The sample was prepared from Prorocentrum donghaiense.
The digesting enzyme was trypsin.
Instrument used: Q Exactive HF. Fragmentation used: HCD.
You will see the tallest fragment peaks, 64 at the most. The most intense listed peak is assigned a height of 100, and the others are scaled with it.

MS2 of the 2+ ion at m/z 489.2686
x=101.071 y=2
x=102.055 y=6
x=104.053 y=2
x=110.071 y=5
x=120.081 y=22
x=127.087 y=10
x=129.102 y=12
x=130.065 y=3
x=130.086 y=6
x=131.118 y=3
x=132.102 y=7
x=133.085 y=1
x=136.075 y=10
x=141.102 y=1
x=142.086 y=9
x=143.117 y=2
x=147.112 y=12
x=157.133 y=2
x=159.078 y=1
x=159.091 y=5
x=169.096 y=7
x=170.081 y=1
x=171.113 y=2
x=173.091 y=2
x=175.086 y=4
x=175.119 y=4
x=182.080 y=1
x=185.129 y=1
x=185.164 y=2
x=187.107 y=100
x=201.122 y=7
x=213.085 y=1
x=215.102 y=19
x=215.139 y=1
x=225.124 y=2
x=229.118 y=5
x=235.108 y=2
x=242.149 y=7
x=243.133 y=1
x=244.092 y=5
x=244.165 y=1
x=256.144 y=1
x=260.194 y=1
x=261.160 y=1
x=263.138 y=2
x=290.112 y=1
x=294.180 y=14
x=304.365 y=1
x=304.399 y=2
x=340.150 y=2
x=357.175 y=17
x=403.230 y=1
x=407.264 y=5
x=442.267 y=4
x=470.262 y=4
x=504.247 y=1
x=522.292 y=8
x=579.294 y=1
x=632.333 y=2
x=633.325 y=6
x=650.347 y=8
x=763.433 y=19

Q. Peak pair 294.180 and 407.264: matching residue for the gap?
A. That is a gap of 113.084, so it matches leucine or isoleucine (L/I) (residue mass 113.084).

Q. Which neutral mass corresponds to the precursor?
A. It is 976.523 Da, since (m/z − 1.00728) × 2 gives that value.

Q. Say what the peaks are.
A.
147.112 y1 +K
294.180 y2 +F
407.264 y3 +I
522.292 y4 +D
650.347 y5 +Q
763.433 y6 +L
215.102 b2 +DV
129.102 y1-H2O
130.086 y1-NH3
632.333 y5-H2O
633.325 y5-NH3
187.107 a2
201.122 int DI-CO
229.118 int DI
242.149 int LQ
244.092 int QD
261.160 int IF
357.175 int LQD
470.262 int LQDI
504.247 int QDIF
101.071 imm(Q)
120.081 imm(F)

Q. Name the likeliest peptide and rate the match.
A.
1) DVLQDIFK (prob. 0.99)

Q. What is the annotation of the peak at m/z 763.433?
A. m/z 763.433 is y6: the last 6 residues (LQDIFK), charge 1+.

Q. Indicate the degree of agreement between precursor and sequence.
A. -0.3 ppm, based on a calculated m/z of 489.2687.

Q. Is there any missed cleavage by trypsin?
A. No missed cleavages.

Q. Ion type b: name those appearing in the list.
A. b2.